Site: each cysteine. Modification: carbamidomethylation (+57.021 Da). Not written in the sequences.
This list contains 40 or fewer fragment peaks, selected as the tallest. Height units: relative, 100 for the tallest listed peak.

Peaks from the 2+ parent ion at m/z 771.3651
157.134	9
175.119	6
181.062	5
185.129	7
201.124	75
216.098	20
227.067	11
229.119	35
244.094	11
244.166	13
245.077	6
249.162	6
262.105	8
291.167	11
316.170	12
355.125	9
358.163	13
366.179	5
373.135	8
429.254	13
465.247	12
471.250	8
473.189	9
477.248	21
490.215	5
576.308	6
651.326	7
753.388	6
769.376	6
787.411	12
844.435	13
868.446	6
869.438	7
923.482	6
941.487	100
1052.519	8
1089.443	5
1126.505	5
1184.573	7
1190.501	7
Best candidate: DIEDQPGPNVWGSK [almost certain]
Mods: none
Molecular formula: C67H100N18O24
Calculated mass: 1540.7158 Da
Share of listed intensity explained: 75%
Backbone bonds with an ion: 8 of 13
From protein: Actin-related protein 2/3 complex subunit (sop2, Q5S745)
Protein positions: 179-192
Order not shown by the fragments: D1-I2, P8-V10, G12-K14
Peaks accounted for: a2 201.124, DQ-CO internal 216.098, ED-H2O internal 227.067, b2 229.119, DQ internal 244.094, ED internal 245.077, y3 291.167, EDQ-H2O internal 355.125, b3 358.163, PGPN internal 366.179, EDQ internal 373.135, PGPNV internal 465.247, y9++ 471.250, b4 473.189, y4 477.248, PGPNVW internal 651.326, y7 787.411, y8 844.435, y9-H2O 923.482, y9 941.487, y10-NH3 1052.519, y11 1184.573

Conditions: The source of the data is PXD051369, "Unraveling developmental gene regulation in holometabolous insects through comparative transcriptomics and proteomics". The sample analysed here came from Bombyx mori. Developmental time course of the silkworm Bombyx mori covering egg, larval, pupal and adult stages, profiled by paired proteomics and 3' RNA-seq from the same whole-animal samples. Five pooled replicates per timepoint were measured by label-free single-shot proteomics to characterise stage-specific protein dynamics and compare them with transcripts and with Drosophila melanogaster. Sample details: material: whole animal; time: pupa, day 3 post-pupation; stage: pupa. Protease used: trypsin. Data were collected with HCD fragmentation on Orbitrap Exploris 480.